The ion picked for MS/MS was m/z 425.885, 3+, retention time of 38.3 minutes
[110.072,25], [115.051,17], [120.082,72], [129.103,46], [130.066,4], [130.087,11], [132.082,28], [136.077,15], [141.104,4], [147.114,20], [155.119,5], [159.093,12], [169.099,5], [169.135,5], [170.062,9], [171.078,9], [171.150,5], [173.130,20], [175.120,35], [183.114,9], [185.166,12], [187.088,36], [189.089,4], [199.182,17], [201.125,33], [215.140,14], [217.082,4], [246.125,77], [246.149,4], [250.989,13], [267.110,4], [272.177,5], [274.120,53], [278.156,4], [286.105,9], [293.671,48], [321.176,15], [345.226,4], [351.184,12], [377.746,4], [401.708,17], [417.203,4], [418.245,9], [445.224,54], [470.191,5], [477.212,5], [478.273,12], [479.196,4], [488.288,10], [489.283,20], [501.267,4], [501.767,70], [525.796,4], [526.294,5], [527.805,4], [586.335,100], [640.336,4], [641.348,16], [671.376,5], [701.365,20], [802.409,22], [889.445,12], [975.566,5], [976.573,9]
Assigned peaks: 141.104 is internal PA-CO, 159.093 is W immonium, 169.099 is internal PA, 171.078 is internal ST-H2O, 173.130 is internal LS-CO, 175.120 is y1, 183.114 is internal LS-H2O, 189.089 is internal ST, 201.125 is internal LS, 217.082 is internal TD, 246.125 is a2, 274.120 is b2, 293.671 is y5^2, 351.184 is y6^2, 401.708 is y7^2, 417.203 is internal LSTD, 418.245 is y3, 445.224 is y8^2, 489.283 is y4, 501.767 is y9^2, 586.335 is y5, 701.365 is y6, 802.409 is y7, 889.445 is y8
Peptide: SWLSTDPAKDR, near certain
Modifications: none
Elemental formula: C55H86N16O19
Monoisotopic mass: 1274.6255 Da
Intensity explained: 57%
Backbone bonds with an ion: 8 of 10
Taxon: Homo sapiens

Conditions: Sample origin: Homo sapiens. Frag. method: HCD.